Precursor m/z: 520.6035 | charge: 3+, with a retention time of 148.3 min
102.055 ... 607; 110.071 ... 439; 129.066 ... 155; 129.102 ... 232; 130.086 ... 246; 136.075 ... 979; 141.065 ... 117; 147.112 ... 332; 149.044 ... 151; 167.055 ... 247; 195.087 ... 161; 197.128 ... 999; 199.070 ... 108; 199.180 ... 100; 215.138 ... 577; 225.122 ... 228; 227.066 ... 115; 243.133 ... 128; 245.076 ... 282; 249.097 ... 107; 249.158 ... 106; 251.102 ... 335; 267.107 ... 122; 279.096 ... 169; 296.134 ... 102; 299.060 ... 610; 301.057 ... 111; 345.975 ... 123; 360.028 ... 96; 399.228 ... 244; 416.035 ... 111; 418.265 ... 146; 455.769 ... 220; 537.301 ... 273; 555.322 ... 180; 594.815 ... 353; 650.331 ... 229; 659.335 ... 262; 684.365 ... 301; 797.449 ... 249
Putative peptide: ELEDYLIEHGTIK
Certainty: 0.99
PTMs: none
Chemical formula: C70H110N16O24
Precursor mass error: +0.5 ppm
Intensity explained: 72%
Bonds covered: 9 of 12
Source protein: glutamate dehydrogenase [NAD(P)(+)] (bma-gdh-1.1, A0A0K0JSW1)
Organism: Brugia malayi
Measured neutral mass: 1558.789 Da
Ion assignments: 102.055 (a1) | 110.071 (H immonium) | 129.102 (y1-H2O) | 130.086 (y1-NH3) | 136.075 (Y immonium) | 147.112 (y1) | 195.087 (internal HG) | 215.138 (a2) | 225.122 (b2-H2O) | 227.066 (internal ED-H2O) | 243.133 (b2) | 245.076 (internal ED) | 249.097 (internal EH-H2O) | 251.102 (internal DY-CO) | 267.107 (internal EH) | 279.096 (internal DY) | 296.134 (internal HGT) | 399.228 (y7++) | 418.265 (y4) | 455.769 (y8++) | 537.301 (y9++) | 555.322 (y5) | 594.815 (y10++) | 650.331 (y11-H2O++) | 659.335 (y11++) | 684.365 (y6) | 797.449 (y7)

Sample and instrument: Sample: Brugia malayi. Sample conditions: material: whole worms; time: adult male; treatment: PNGase F deglycosylation in 18O water; extract: total tryptic peptides (no enrichment). Proteolysis: trypsin. Note that the instrument was Q Exactive.